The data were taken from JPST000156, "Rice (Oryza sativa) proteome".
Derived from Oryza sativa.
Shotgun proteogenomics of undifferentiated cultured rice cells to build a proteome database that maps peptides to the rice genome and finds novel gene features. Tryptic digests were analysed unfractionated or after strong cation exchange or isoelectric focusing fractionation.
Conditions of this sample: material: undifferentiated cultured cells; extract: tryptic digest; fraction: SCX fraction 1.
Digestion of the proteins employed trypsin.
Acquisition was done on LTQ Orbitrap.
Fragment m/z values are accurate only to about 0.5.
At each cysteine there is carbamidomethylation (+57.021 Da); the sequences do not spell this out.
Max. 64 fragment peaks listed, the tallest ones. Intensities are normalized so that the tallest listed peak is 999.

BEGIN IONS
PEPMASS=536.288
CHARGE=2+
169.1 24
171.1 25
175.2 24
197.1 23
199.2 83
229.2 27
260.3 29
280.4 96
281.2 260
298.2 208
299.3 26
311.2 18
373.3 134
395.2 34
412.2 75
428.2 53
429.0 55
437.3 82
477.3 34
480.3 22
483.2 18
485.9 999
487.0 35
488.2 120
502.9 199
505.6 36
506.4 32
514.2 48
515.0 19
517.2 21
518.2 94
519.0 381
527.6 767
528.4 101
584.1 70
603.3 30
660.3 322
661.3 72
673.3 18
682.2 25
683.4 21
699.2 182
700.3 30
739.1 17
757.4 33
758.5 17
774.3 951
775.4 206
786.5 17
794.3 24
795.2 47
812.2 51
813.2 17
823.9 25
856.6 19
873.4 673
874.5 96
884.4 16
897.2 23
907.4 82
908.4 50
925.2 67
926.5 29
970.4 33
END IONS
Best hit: TPVNGDDLLK
P(correct): 0.99
Next best: none
Formula: C46H78N12O17
Share of listed intensity explained: 76%
From protein: ATP synthase (Os02g0131300, A3A2T4)
Taxon: Oryza sativa
Neutral mass: 1070.561 Da
Peak annotations: 260.3: y2+ | 373.3: y3+ | 488.2: y4+ | 603.3: y5+ | 660.3: y6+ | 774.3: y7+ | 873.4: y8+ | 437.3: y8++ | 970.4: y9+ | 485.9: y9++ | 199.2: b2+ | 298.2: b3+ | 412.2: b4+ | 584.1: b6+ | 699.2: b7+ | 812.2: b8+ | 925.2: b9+ | 757.4: y7-NH3+ | 280.4: b3-H2O+ | 395.2: b4-NH3+ | 682.2: b7-NH3+ | 794.3: b8-H2O+ | 795.2: b8-NH3+ | 907.4: b9-H2O+ | 171.1: a2+ | 527.6: p-H2O++ | 661.3: y6+ isotope | 700.3: b7+ isotope | 758.5: y7-NH3+ isotope | 775.4: y7+ isotope | 813.2: b8+ isotope | 874.5: y8+ isotope